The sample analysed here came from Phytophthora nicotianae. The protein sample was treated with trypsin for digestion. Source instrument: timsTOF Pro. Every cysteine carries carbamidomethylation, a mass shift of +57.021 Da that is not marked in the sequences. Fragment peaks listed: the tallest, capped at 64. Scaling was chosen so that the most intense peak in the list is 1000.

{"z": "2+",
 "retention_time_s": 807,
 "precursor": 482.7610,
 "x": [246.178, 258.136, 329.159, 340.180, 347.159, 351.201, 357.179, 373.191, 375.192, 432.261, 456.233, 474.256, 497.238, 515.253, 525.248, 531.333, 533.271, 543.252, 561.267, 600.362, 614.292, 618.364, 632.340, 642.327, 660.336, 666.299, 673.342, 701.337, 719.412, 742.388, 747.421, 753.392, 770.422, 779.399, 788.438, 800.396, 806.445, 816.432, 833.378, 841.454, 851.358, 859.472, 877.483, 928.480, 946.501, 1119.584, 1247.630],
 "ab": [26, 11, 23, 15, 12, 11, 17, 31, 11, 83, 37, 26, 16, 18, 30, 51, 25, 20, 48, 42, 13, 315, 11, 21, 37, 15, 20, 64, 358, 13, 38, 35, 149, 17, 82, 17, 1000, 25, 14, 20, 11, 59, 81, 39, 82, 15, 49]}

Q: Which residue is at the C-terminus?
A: Lysine, written K.

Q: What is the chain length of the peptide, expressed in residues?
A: A total of 9 residues.

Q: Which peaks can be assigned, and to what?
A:
m/z 347.16: b4
m/z 351.20: y6-H2O++
m/z 373.19: int(SVW)
m/z 375.19: int(STSV)
m/z 432.26: y3
m/z 515.25: b6-H2O
m/z 531.33: y4
m/z 618.36: y5
m/z 701.34: b7-H2O
m/z 719.41: y6
m/z 788.44: y7-H2O
m/z 800.40: b8-H2O
m/z 806.45: y7
m/z 859.47: y8-H2O
m/z 877.48: y8

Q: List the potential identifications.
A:
- SASTSVWVK (prob. 0.99)

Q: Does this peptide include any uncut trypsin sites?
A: No, none.

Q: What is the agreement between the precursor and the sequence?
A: From the calculated m/z, 482.7585, an error of +5.1 ppm follows.

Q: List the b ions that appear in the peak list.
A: b4.

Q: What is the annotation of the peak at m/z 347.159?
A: m/z 347.159 is labelled b4, which refers to the first 4 residues (SAST), charge 1+.